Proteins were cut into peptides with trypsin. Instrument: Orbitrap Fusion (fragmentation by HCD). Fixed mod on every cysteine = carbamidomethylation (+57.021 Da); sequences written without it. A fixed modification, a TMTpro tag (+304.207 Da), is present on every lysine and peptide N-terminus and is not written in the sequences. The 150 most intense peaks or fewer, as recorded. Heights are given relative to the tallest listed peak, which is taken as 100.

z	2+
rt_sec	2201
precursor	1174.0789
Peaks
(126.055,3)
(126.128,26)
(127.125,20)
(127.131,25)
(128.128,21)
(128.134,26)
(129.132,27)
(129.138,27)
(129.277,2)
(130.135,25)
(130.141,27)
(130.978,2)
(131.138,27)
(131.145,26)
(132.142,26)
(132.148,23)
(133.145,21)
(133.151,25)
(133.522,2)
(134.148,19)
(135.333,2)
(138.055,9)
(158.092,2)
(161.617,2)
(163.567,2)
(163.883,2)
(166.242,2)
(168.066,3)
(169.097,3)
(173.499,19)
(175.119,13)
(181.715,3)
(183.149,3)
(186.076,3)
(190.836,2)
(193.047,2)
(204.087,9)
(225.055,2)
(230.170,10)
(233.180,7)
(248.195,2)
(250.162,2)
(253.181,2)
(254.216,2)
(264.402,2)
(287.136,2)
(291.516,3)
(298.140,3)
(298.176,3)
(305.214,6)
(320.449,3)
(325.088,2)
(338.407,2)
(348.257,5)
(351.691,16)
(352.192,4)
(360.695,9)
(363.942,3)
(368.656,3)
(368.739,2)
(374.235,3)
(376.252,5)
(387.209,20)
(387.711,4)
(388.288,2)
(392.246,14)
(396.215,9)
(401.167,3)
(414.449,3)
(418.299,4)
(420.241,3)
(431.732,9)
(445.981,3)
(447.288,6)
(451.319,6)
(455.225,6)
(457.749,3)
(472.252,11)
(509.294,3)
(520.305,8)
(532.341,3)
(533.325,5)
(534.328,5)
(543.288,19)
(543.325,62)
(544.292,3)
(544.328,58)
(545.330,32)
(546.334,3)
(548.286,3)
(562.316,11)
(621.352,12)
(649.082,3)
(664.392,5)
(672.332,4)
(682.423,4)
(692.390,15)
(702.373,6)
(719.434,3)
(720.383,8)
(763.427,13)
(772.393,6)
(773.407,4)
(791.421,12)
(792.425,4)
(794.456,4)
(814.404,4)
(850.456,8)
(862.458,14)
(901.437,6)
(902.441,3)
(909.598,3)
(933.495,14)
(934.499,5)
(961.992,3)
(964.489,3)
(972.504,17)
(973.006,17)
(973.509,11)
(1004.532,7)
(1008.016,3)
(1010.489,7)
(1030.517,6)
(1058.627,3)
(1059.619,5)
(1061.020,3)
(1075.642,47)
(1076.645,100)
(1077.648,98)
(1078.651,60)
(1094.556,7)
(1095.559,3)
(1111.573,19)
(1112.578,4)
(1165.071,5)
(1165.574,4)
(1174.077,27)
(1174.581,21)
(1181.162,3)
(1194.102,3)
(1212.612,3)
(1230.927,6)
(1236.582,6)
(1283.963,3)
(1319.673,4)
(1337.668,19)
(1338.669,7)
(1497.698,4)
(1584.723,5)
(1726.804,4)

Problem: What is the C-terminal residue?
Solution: R = arginine.

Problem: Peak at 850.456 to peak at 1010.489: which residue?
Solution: The difference is 160.033, which corresponds to cysteine (C) with carbamidomethylation, residue mass 160.031.

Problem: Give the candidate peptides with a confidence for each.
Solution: SQTAASCPEPLSAAEAPAER
Conf.: firm

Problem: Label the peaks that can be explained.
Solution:
126.13: reporter ion
127.13: reporter ion
127.13: reporter ion
128.13: reporter ion
128.13: reporter ion
129.13: reporter ion
129.14: reporter ion
130.14: reporter ion
130.14: reporter ion
131.14: reporter ion
131.15: reporter ion
132.14: reporter ion
132.15: reporter ion
133.15: reporter ion
133.15: reporter ion
134.15: reporter ion
158.09: y1-NH3
175.12: y1
287.14: y2-NH3
298.14: int. EAP
298.18: int. PLS
305.21: intact tag
392.25: b1
455.23: y4-NH3
472.25: y4
520.31: b2
543.29: y5
544.29: y5 isotope
621.35: b3
664.39: a4
672.33: y6
692.39: b4
763.43: b5
814.40: y8
850.46: b6
901.44: y9
902.44: y9 isotope
1010.49: b7
1094.56: y11-NH3
1095.56: y11-NH3 isotope
1111.57: y11
1112.58: y11 isotope
1165.07: precursor-H2O++
1165.57: precursor-H2O++ isotope
1174.08: precursor++
1174.58: precursor++ isotope
1236.58: b9
1337.67: y13
1338.67: y13 isotope
1497.70: y14
1584.72: y15
1726.80: y17

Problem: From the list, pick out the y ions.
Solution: y1, y4, y5, y6, y8, y9, y11, y13, y14, y15 and y17.